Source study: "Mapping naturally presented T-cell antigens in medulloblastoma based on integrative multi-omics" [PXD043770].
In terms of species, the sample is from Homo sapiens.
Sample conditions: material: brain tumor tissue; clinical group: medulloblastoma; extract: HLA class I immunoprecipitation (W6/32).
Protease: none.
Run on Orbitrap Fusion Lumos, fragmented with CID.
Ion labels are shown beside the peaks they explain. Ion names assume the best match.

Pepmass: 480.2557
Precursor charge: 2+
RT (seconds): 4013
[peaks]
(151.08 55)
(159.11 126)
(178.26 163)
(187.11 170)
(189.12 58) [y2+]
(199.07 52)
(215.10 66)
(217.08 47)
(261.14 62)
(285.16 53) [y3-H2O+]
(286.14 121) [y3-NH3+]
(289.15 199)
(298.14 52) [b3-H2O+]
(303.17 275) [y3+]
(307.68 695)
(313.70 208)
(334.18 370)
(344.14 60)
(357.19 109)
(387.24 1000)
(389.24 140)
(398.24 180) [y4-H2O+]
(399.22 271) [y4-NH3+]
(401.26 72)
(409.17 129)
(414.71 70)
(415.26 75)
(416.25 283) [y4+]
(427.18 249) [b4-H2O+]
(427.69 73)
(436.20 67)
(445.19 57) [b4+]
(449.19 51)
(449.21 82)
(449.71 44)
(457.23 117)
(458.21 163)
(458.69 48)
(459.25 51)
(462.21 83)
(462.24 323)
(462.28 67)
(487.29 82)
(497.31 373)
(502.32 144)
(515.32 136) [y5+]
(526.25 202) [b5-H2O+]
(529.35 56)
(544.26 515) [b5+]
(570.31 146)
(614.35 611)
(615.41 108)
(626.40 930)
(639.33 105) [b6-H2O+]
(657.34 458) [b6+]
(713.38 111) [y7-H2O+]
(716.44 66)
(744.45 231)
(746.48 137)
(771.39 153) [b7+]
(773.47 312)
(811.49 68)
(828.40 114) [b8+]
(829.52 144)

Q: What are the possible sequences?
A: EVSEVLNGL
Probability correct: 0.99
Looks chimeric with: SVFPGARLL, charge 2, m/z 480.29; its peaks: b2+ (187.11); b3+ (334.18); y5+ (529.35); y6+ (626.40); y7+ (773.47)